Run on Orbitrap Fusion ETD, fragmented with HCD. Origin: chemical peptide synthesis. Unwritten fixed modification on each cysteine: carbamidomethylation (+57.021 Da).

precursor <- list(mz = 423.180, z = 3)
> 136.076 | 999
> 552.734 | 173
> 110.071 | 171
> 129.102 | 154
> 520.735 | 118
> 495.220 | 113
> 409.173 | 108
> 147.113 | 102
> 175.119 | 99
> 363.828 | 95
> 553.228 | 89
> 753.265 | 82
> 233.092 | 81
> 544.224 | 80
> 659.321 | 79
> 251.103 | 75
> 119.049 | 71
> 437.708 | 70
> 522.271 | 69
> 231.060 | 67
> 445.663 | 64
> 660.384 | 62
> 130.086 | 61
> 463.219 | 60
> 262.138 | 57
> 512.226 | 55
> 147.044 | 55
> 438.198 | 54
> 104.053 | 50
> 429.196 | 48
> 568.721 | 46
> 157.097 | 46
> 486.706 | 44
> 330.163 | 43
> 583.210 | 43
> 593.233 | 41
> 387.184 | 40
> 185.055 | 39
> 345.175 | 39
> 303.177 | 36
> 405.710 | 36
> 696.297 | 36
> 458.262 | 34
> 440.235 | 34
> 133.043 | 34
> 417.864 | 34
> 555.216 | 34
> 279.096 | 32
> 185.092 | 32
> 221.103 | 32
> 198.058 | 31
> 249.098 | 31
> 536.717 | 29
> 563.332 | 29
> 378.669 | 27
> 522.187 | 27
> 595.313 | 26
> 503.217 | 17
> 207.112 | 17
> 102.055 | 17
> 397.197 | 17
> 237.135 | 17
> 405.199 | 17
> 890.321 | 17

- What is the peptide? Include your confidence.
  YDDTNHIM(ox)DK (99%)

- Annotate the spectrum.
  imm. M = 104.053, imm. H = 110.071, y1-H2O = 129.102, y1-NH3 = 130.086, imm. Y = 136.076, y1 = 147.113, internal-DD = 231.060, a2 = 251.103, y2 = 262.138, b2 = 279.096, y5^2 = 330.163, y3-CH4SO = 345.175, y6-NH3^2 = 378.669, y6^2 = 387.184, y7-CH4SO^2 = 405.710, y3 = 409.173, y7-NH3^2 = 429.196, y7^2 = 437.708, y4-CH4SO = 458.262, y8-CH4SO^2 = 463.219, y8-NH3^2 = 486.706, y8^2 = 495.220, internal-NHIM(ox) = 512.226, y9-CH4SO^2 = 520.735, y9-NH3^2 = 544.224, y9^2 = 552.734, y9^2+i = 553.228, y5-CH4SO = 595.313, y5 = 659.321